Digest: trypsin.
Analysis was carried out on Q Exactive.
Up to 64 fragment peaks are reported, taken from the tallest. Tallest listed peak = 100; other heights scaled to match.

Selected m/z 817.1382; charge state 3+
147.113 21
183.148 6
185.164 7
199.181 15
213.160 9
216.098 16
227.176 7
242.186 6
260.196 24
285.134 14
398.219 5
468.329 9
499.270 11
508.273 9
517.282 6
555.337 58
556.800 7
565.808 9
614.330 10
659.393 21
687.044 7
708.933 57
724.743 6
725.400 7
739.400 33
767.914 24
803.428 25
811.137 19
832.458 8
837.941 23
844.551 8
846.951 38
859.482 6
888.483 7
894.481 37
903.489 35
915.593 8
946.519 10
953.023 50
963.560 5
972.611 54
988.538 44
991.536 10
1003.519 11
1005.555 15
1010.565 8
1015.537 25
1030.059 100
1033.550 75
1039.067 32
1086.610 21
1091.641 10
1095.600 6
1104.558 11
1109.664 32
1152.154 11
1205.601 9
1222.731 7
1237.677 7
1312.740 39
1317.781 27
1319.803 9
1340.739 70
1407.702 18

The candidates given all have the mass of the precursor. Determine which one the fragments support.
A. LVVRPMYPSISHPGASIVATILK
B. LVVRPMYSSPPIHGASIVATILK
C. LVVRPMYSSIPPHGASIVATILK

Answer: B, LVVRPMYSSPPIHGASIVATILK. The b and y ions that match come to 19 for A, 29 for B and 26 for C.

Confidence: secure, 99%
Fragment ions:
  147.113 y1
  260.196 y2
  844.551 y8
  915.593 y9
  972.611 y10
  1109.664 y11
  555.337 y11++
  1319.803 y13
  708.933 y14++
  991.536 y19++
  213.160 b2
  468.329 b4
  859.482 b7
  946.519 b8
  1033.550 b9
  517.282 b9++
  565.808 b10++
  614.330 b11++
  1340.739 b12
  739.400 b13++
  767.914 b14++
  803.428 b15++
  846.951 b16++
  903.489 b17++
  953.023 b18++
  988.538 b19++
  1039.067 b20++
  1095.600 b21++
  1152.154 b22++
  242.186 y2-H2O
  1015.537 b9-H2O
  508.273 b9-H2O++
  556.800 b10-H2O++
  837.941 b16-H2O++
  894.481 b17-H2O++
  1030.059 b20-H2O++
  1086.610 b21-H2O++
  185.164 a2
  1005.555 a9
  1312.740 a12
  811.137 p-H2O+++
  199.181 internal IL-CO
  216.098 internal GAS
  227.176 internal IL